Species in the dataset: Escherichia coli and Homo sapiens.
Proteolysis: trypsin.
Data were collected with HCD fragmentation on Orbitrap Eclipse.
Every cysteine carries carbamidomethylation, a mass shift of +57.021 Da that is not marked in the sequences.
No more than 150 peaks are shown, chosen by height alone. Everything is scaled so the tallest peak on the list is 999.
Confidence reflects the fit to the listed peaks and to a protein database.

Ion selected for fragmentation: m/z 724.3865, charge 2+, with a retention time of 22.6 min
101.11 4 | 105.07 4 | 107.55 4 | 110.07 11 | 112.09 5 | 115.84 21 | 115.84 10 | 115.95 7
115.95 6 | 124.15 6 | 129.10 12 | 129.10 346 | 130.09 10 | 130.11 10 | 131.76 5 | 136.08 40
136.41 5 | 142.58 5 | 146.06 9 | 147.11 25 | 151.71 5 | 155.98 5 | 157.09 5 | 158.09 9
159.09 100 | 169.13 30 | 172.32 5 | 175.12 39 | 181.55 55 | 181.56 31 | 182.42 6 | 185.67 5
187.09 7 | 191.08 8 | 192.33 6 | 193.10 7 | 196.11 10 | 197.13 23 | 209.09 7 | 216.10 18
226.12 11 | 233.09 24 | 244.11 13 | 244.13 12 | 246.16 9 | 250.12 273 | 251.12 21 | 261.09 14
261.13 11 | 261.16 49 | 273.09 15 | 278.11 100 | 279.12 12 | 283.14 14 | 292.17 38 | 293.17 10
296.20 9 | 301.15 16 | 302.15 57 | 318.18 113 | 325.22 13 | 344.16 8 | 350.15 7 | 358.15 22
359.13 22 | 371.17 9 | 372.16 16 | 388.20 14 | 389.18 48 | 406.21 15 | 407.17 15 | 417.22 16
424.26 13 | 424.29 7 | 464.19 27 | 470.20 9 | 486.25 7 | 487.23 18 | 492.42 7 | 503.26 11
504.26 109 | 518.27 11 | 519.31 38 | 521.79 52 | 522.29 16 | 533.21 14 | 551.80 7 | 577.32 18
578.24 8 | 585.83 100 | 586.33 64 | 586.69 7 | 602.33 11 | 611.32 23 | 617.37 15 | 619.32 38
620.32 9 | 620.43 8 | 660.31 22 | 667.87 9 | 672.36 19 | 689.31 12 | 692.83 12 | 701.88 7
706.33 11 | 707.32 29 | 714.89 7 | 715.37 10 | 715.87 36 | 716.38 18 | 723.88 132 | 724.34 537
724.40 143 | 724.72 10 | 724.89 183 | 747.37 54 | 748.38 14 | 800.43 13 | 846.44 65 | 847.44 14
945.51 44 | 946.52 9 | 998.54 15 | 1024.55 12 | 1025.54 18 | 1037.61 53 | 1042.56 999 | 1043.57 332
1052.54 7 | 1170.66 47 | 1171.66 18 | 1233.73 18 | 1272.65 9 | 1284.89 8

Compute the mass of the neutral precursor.
Using (m/z − 1.00728) × 2, the mass is 1446.758 Da.

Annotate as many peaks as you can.
y1 = 175.12; y2 = 246.16; y4 = 417.22; y5 = 518.27; y6 = 619.32; y7 = 747.37; y8 = 846.44; y9 = 945.51; y10 = 1042.56; y10^2 = 521.79; y11 = 1170.66; y11^2 = 585.83; b2 = 278.11; b3 = 406.21; b4 = 503.26; b5 = 602.33; y1-NH3 = 158.09; y10-H2O = 1024.55; y10-NH3 = 1025.54; y11-NH3^2 = 577.32; b2-NH3 = 261.09; b3-H2O = 388.20; b3-NH3 = 389.18; a2 = 250.12; precursor-NH3^2 = 715.87; internal PV-CO = 169.13; internal PV = 197.13; internal YK = 292.17; internal PVV = 296.20; internal KPV = 325.22; internal PVVQ = 424.26; internal KPVV = 424.29; imm(K) = 101.11; imm(R-NH3) = 112.09; imm(Y) = 136.08; a2 13C = 251.12; b2 13C = 279.12; internal YK 13C = 293.17; y10^2 13C = 522.29; y11^2 13C = 586.33; y6 13C = 620.32; precursor-NH3^2 13C = 716.38; y7 13C = 748.38; y8 13C = 847.44; y9 13C = 946.52; y10 13C = 1043.57; y11 13C = 1171.66

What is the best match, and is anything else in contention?
NYKPVVQTTGNAR
Probability: 0.99

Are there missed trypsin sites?
Missed cleavages: none.